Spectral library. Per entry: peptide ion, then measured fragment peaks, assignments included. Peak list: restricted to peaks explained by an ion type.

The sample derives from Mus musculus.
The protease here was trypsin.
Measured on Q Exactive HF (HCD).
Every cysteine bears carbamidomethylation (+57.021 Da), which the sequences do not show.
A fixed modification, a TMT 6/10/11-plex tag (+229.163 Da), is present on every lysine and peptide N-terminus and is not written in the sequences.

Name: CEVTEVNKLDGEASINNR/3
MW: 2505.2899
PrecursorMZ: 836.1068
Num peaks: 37
157.108 29 y1-H2O
158.093 67 y1-NH3
173.128 34 int VT-CO
175.119 329 y1
201.123 24 int VT
229.093 36 int NN
230.170 999 whole tag
231.097 28 int TE
272.135 102 y2-NH3
289.162 74 y2
362.205 167 a1
386.178 156 y3-NH3
390.200 231 b1
403.204 107 y3
491.249 108 a2
516.288 98 y4
519.243 425 b2
590.318 96 a3
603.322 32 y5
618.312 211 b3
674.358 229 y6
700.419 32 int EVNK
709.889 36 b8++
719.359 118 b4
766.430 29 b9++
803.401 23 y7
823.944 71 b10++
824.445 84 b10++ 13C
843.396 70 y8-NH3
848.403 296 b5
860.422 740 y8
916.977 31 b12++
947.471 76 b6
975.445 103 y9
987.505 28 b14-NH3++
1061.513 76 b7
1088.531 94 y10
Est. probability: 0.99

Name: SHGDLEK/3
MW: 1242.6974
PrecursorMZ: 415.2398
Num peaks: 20
195.088 44 int HG
227.634 707 b2++
230.170 999 whole tag
256.145 169 b3++
289.207 164 a1
310.114 100 int HGD
313.658 617 b4++
317.202 555 b1
359.249 57 y1-NH3
376.275 978 y1
426.266 178 a2
436.251 58 b2-H2O
454.261 167 b2
487.308 280 y2-H2O
505.319 803 y2
511.283 134 b3
618.403 223 y3
626.310 675 b4
733.430 52 y4
790.452 39 y5
Est. probability: 0.99